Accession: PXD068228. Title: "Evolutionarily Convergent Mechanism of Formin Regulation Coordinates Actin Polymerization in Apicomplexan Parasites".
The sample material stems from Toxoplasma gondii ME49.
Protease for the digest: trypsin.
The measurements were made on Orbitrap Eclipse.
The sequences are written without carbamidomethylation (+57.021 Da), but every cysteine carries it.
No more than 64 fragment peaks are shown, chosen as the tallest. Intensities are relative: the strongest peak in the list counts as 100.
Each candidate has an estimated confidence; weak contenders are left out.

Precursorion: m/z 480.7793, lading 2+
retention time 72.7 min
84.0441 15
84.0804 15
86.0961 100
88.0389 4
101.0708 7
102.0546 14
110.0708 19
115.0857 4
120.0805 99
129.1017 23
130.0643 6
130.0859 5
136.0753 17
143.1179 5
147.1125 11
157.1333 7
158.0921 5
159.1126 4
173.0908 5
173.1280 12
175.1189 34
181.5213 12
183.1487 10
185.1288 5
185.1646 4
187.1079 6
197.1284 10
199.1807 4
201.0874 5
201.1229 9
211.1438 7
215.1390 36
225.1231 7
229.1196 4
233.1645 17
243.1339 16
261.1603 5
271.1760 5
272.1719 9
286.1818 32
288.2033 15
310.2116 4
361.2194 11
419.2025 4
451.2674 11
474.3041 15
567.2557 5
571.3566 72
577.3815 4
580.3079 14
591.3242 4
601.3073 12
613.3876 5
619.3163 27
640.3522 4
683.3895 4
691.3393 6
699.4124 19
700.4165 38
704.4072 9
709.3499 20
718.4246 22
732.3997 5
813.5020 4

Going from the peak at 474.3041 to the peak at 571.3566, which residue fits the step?
For a gap of 97.0525, the match is proline (P), with residue mass 97.0528.

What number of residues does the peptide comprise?
8 residues in total.

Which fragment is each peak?
175.1189 (y1 +R) | 361.2194 (y3 +VS) | 474.3041 (y4 +L) | 571.3566 (y5 +P) | 286.1818 (y5(2+)) | 718.4246 (y6 +F) | 243.1339 (b2 +EL) | 699.4124 (b6) | 158.0921 (y1-NH3) | 700.4165 (y6-H2O) | 813.5020 (y7-H2O) | 225.1231 (b2-H2O) | 102.0546 (a1) | 215.1390 (a2) | 159.1126 (internal VS-CO) | 183.1487 (internal PL-CO) | 187.1079 (internal VS) | 211.1438 (internal PL) | 233.1645 (internal LF-CO) | 261.1603 (internal LF) | 310.2116 (internal PLV) | 84.0441 (E-H2O immonium) | 86.0961 (L/I immonium) | 120.0805 (F immonium)

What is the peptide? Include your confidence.
1. ELFPLVSR [confident]

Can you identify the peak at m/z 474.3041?
m/z 474.3041: y4, the last 4 residues (LVSR), charge 1+.

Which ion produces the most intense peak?
m/z 86.0961 = L/I immonium; the immonium ion of leucine or isoleucine.